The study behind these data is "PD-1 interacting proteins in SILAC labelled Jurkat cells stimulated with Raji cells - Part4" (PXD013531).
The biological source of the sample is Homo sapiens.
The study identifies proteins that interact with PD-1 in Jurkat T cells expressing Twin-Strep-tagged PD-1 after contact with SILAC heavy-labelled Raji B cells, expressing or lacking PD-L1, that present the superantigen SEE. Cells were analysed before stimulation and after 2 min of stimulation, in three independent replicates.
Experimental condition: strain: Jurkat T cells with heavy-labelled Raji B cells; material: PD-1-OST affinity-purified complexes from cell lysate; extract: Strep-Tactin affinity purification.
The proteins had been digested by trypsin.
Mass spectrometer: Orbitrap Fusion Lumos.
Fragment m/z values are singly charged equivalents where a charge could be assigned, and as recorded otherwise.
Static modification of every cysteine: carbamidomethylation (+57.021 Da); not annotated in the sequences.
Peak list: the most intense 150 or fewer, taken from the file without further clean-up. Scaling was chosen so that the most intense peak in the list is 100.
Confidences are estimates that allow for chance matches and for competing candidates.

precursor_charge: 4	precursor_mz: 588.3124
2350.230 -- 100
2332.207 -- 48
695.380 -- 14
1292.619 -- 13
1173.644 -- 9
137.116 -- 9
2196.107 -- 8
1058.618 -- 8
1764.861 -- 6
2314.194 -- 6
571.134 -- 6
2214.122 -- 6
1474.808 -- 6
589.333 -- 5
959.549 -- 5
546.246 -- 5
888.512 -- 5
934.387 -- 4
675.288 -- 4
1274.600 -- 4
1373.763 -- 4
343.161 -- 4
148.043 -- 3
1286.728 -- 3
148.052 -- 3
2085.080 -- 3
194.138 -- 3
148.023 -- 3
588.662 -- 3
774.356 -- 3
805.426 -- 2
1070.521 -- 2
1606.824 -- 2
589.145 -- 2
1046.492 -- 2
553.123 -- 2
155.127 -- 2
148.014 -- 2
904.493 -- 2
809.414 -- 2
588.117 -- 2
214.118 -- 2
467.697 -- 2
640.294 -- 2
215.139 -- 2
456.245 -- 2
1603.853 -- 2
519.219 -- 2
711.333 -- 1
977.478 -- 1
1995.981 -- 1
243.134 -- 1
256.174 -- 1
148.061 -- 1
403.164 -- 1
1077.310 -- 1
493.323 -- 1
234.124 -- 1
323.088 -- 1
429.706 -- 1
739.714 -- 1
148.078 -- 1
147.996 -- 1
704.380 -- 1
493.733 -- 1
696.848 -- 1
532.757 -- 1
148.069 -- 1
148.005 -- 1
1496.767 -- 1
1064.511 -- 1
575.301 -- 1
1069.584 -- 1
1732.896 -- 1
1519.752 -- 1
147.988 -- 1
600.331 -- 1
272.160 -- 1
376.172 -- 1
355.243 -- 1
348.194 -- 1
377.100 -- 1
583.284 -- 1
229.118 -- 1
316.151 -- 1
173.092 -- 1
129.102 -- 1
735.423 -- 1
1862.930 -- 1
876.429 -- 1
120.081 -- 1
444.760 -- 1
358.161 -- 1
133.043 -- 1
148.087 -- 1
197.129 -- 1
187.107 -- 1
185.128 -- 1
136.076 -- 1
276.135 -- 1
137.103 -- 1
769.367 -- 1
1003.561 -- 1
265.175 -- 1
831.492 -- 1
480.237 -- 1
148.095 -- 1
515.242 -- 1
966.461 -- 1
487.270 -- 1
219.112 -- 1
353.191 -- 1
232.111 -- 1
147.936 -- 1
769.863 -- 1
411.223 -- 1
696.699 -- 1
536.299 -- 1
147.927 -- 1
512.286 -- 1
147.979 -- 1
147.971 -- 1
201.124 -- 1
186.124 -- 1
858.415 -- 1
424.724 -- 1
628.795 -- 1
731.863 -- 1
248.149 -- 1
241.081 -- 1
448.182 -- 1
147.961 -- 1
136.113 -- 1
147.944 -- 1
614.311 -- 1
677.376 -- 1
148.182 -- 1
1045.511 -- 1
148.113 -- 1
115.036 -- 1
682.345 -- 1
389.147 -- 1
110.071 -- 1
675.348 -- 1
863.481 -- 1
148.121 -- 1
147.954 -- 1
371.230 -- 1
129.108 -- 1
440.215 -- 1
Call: K[+8.0142]ESK[+8.0142]EEETSIDVAGK[+8.0142]PNEVTK[+8.0142]
Match confidence: 99%
Also possible: n/a
Modified residues: a heavy SILAC label on K1, a heavy SILAC label on K4, a heavy SILAC label on K15 and a heavy SILAC label on K21; Mass error: -0.5 ppm; Intensity explained: 54%; Bonds covered: 17 of 20; Protein's organism: Homo sapiens; Order not shown by the fragments: K4-E5, P16-E18
Assignments: 137.116 [y1-H2O]; 155.127 [y1]; 248.149 [b2-H2O]; 256.174 [y2]; 265.175 [int. AGK[+8.0142]]; 316.151 [int. SID]; 343.161 [int. NEV]; 348.194 [y6 2+]; 353.191 [b3]; 355.243 [y3]; 440.215 [int. PNEV]; 444.760 [y8 2+]; 480.237 [b8-H2O 2+]; 532.757 [b9 2+]; 600.331 [b5-H2O]; 677.376 [y6-H2O]; 695.380 [y6]; 731.863 [b13 2+]; 831.492 [y7]; 858.415 [b7-H2O]; 876.429 [b7]; 888.512 [y8]; 959.549 [y9]; 977.478 [b8]; 1046.492 [b9-H2O]; 1058.618 [y10]; 1064.511 [b9]; 1173.644 [y11]; 1274.600 [b11-H2O]; 1286.728 [y12]; 1292.619 [b11]; 1373.763 [y13]; 1474.808 [y14]; 1519.752 [b14]; 1603.853 [y15]; 1732.896 [y16]; 1995.981 [b18]; 2085.080 [y19]; 2196.107 [b20]; 2214.122 [y20]; 2350.230 [p]